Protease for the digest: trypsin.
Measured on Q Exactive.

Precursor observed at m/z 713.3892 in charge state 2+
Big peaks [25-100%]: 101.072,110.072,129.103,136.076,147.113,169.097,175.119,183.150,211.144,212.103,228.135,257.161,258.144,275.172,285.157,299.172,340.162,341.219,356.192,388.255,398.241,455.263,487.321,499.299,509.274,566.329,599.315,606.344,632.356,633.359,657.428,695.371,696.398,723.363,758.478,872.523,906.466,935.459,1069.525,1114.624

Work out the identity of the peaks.
147.113: y1+
275.172: y2+
388.255: y3+
487.321: y4+
657.428: y6+
758.478: y7+
872.523: y8+
1114.624: y10+
606.344: y11++
129.103: y1-H2O+
257.161: y2-H2O+
258.144: y2-NH3+
340.162: PNQ internal
341.219: VIQ internal
101.072: immonium Q

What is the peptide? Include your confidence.
#1 VDPNQNTGIVIQK (secure)

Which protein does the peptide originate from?
Pectinesterase (PMEU1_1, A0ABU6ZGE7, Stylosanthes scabra), residues 471 to 483.